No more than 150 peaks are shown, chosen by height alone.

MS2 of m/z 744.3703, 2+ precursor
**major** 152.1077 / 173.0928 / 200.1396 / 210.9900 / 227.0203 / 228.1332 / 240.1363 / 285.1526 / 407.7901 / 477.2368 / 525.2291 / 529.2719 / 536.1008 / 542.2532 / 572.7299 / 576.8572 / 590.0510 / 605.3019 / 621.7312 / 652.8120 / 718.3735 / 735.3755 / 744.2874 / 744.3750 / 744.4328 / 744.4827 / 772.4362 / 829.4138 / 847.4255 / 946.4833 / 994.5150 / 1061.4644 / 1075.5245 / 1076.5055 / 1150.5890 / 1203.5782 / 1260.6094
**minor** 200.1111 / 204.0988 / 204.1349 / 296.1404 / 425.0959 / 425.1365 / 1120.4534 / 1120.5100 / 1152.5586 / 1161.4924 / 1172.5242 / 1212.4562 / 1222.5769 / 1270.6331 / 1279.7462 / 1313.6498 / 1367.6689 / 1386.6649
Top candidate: INGQEVEIQASDGK (confident, 99%)
Mods: none | Elemental formula: C61H102N18O25 | Error: -0.2 ppm | Bonds covered: 8 of 13 | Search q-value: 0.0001 | Protein: Myosin-9 like (CEY00_Acc16434, A0A2R6QJ76) | Location: 29-42 | Organism: Actinidia chinensis | Observed mass: 1486.726 Da | Order not fixed by the main ion series: I1-N2, I8-Q9, A10-D12, G13-K14
Labelled peaks: y2 204.1349, y5 477.2368, y7 718.3735, y8 847.4255, y9 946.4833, y10 1075.5245, y11 1203.5782, y12 1260.6094, b2 228.1332, b3 285.1526, b5 542.2532, y8-H2O 829.4138, y10-H2O++ 529.2719, b5-NH3 525.2291, b11-NH3 1152.5586, a2 200.1396, p-H2O++ 735.3755, p++ 744.3750

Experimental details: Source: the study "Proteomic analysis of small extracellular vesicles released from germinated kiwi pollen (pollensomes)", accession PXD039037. Taxonomy: Actinidia chinensis. Sample conditions: material: extracellular vesicles from pollen; treatment: germinated pollen; medium: germination medium (10% sucrose, boric acid, calcium nitrate). The sample was digested using trypsin. Measurements were performed with TripleTOF 6600 as the instrument.